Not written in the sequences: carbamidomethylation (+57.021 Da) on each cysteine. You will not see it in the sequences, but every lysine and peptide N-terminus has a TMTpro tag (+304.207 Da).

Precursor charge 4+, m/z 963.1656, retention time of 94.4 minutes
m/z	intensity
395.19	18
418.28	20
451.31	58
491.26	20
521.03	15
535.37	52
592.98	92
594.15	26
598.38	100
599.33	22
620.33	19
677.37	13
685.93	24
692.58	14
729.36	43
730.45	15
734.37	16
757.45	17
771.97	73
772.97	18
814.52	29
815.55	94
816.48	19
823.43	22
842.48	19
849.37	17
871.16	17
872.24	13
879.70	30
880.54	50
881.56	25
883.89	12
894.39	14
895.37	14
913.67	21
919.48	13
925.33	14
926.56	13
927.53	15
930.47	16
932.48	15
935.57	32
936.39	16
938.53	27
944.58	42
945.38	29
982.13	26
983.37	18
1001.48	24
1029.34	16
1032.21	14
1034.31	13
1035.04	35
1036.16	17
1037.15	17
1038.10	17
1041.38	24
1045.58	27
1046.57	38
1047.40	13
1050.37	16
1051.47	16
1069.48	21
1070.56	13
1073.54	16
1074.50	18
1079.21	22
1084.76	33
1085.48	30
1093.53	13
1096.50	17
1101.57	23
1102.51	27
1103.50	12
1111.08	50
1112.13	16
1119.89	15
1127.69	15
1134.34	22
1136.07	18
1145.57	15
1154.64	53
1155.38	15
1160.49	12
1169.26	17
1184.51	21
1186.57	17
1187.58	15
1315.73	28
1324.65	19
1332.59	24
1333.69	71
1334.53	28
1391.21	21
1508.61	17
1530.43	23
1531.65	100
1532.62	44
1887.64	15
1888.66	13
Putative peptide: WEGGDSNSDDYDLESDMSN(+0.98)GWDPNEMFK (confidence 95%)
Molecular formula: C152[13C]14H235N35[15N]4O62S2 | Taxon: Homo sapiens
Peak assignments: 451.31: y1, 598.38: y2, 729.36: y3, 1069.48: y6, 535.37: y6²⁺, 1184.51: y7, 592.98: y7²⁺, 685.93: y8²⁺, 771.97: y10²⁺, 815.55: y11²⁺, 938.53: y13²⁺, 982.13: y14²⁺, 1046.57: y15²⁺, 1160.49: y17²⁺, 491.26: b1, 620.33: b2, 677.37: b3, 734.37: b4, 849.37: b5, 1050.37: b7, 1530.43: b11, 1887.64: b14, 944.58: b14²⁺, 1045.58: b16²⁺, 1111.08: b17²⁺, 1154.64: b18²⁺, 1333.69: b21²⁺, 1391.21: b22²⁺, 1051.47: y6-H2O, 935.57: b14-H2O²⁺, 1145.57: b18-H2O²⁺, 1324.65: b21-H2O²⁺, 599.33: y2 isotope, 730.45: y3 isotope, 1070.56: y6 isotope, 1888.66: b14 isotope

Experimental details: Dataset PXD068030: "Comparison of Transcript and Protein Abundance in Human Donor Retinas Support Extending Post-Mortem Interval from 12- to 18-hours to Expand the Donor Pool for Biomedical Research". Derived from Homo sapiens. Sample conditions: material: retina (macular punch inferior to fovea); mixed in multiplex: post-mortem interval 12 h and 18 h, 7 donors; fraction: high pH fraction 21% acetonitrile. The protease here was trypsin. The peptide ions were fragmented by CID; the mass spectrometer was Orbitrap Eclipse. Fragment tolerance: 0.5 m/z.